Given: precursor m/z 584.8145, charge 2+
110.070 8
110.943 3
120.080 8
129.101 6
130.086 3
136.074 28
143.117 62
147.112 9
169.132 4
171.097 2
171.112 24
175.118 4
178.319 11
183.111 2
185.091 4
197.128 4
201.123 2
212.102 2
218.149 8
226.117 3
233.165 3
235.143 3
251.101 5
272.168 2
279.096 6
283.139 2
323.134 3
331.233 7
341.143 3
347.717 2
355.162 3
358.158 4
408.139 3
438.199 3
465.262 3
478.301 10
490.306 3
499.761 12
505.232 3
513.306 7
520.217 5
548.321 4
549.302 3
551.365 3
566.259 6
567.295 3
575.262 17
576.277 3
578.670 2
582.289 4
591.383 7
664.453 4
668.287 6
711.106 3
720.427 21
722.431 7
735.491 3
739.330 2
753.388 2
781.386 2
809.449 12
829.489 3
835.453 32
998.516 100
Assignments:
147.11: y1 +K
218.15: y2 +A
331.23: y3 +I
478.30: y4 +F
591.38: y5 +L
720.43: y6 +E
835.45: y7 +D
998.52: y8 +Y
499.76: y8^2+
549.30: y9^2+ +V
171.11: b2 +AV
129.10: y1-18
130.09: y1-17
201.12: y2-17
143.12: a2
251.10: YD-28 internal
279.10: YD internal
358.16: DEL internal
408.14: YDE internal
120.08: F immonium
136.07: Y immonium
Proposed sequence: AVYDELFIAK (99%)
Modified residues: none; Chemical formula: C56H85N11O16; Monoisotopic mass: 1167.6176 Da; Precursor mass error: -2.7 ppm; Intensity explained: 67%; Bond coverage: 9 of 9; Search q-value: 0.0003; Observed mass: 1167.614 Da; Termini: one end was not made by the enzyme; Order not fixed by the main ion series: none

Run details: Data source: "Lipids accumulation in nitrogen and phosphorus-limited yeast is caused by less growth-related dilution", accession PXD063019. The study covers Yarrowia lipolytica and Rhodotorula toruloides. Experimental condition: strain: IFO0880; material: cells; method: label-free data-dependent acquisition, Orbitrap Fusion Lumos. Enzyme used for proteolysis: trypsin. Fragmented by HCD.